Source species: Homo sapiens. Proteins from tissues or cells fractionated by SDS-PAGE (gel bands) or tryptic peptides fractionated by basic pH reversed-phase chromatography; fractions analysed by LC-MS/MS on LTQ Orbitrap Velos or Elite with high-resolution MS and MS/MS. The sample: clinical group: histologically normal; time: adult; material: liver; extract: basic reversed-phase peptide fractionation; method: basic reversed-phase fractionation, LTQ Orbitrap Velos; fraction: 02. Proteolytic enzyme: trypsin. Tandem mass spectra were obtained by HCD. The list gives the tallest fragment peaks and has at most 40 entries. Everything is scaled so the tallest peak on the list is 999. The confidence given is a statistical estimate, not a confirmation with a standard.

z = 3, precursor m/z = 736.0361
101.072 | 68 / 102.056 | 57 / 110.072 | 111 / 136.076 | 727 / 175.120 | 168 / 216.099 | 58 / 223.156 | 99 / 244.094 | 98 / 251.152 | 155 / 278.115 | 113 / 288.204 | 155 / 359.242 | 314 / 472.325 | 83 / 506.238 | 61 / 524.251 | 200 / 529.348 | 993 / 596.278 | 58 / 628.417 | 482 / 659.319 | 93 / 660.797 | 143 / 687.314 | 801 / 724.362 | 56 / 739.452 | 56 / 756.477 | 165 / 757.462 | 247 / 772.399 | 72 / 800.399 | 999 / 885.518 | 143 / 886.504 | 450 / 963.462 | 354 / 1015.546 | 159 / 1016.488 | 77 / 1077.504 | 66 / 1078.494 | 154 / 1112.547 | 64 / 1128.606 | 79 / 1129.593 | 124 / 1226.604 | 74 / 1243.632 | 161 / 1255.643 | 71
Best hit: HIDSAYLYNNEEQ[Deamidated]VGLAIR
ID confidence: secure, 99%
Alternatives: nothing close
Mods: deamidation on Q13
Formula: C97H148N26O33
Error: +7.4 ppm
Bond coverage: 15 of 18
Assigned peaks:
| m/z | ion |
|---|---|
| 102.056 | immonium E |
| 110.072 | immonium H |
| 136.076 | immonium Y |
| 175.120 | y(1) |
| 216.099 | internal-NE-CO |
| 223.156 | a(2) |
| 244.094 | internal-NE |
| 251.152 | b(2) |
| 278.115 | internal-YN |
| 288.204 | y(2) |
| 359.242 | y(3) |
| 472.325 | y(4) |
| 506.238 | b(5)-H2O |
| 524.251 | b(5) |
| 529.348 | y(5) |
| 596.278 | b(10)++ |
| 628.417 | y(6) |
| 659.319 | a(6) |
| 660.797 | b(11)++ |
| 687.314 | b(6) |
| 757.462 | y(7) |
| 772.399 | a(7) |
| 800.399 | b(7) |
| 886.504 | y(8) |
| 963.462 | b(8) |
| 1015.546 | y(9) |
| 1016.488 | b(18)++ |
| 1077.504 | b(9) |
| 1129.593 | y(10) |
| 1226.604 | y(11)-NH3 |
| 1243.632 | y(11) |